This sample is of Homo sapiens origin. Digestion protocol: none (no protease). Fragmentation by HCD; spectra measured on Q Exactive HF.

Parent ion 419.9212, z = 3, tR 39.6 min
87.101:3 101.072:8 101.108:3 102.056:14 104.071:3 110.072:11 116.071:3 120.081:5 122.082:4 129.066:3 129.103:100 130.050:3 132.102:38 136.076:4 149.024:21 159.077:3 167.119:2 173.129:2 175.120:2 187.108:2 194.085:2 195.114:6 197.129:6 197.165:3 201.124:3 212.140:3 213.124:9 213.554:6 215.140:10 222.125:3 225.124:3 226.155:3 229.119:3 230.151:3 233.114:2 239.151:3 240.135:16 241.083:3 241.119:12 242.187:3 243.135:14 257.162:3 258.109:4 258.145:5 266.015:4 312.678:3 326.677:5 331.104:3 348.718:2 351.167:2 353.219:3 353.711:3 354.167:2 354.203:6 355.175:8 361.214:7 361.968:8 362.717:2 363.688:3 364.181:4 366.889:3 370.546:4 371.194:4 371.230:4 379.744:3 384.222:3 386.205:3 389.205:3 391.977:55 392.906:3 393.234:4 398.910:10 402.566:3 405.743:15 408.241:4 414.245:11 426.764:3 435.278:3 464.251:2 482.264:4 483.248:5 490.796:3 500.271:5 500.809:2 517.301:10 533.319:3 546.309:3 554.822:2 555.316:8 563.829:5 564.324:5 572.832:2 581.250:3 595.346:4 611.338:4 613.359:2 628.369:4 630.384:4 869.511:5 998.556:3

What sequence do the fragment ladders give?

The neutral mass of the precursor (m/z 419.9212, 3+) is 1256.742 Da.

Stepping through the y ions from the C-terminus, beginning from water plus a proton (19.018):
y1 132.102: +113.084 = L/I
y3 389.205: +257.103 = possibly A + W, or E + Q
y4 517.301: +128.096 = K
y5 630.384: +113.083 = L/I
From the final y ion to the full peptide (MH+): 627.37 = unidentified residues

b ladder, read from the N-terminal end, beginning with a proton (1.007):
b2 258.145: +257.138 = possibly E + K, or R + T
b3 371.230: +113.085 = L/I
b4 500.271: +129.041 = E
b5 628.369: +128.098 = K

Combined: <gap 257.138>LEKLK<gap 257.103>L. These steps give only the mass of each gap. Leu and Ile weigh the same, so both are written L.

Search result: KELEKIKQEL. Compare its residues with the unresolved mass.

257.138 = KE (calculated 257.138)
257.103 = QE (calculated 257.101)
Calculated mass 1256.734 Da; observed 1256.742 Da.

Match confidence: 99%
Fragment matches: 101.072 [Imm-Q], 101.108 [a1], 102.056 [Imm-E], 132.102 [y1], 230.151 [a2], 240.135 [b2-H2O], 241.119 [b2-NH3], 243.135 [y2-H2O], 258.145 [b2], 353.219 [b3-H2O], 354.203 [b3-NH3], 362.717 [b6-NH3²⁺], 371.194 [y3-H2O], 371.230 [b3], 379.744 [y6²⁺], 386.205 [int. KQE], 389.205 [y3], 414.245 [prec-NH3³⁺], 426.764 [b7-NH3²⁺], 435.278 [b7²⁺], 482.264 [b4-H2O], 483.248 [b4-NH3], 490.796 [b8-NH3²⁺], 500.271 [b4], 500.809 [y8²⁺], 517.301 [y4], 554.822 [b9-H2O²⁺], 555.316 [b9-NH3²⁺], 563.829 [b9²⁺], 611.338 [b5-NH3], 613.359 [y5-NH3], 628.369 [b5], 630.384 [y5], 869.511 [y7-H2O]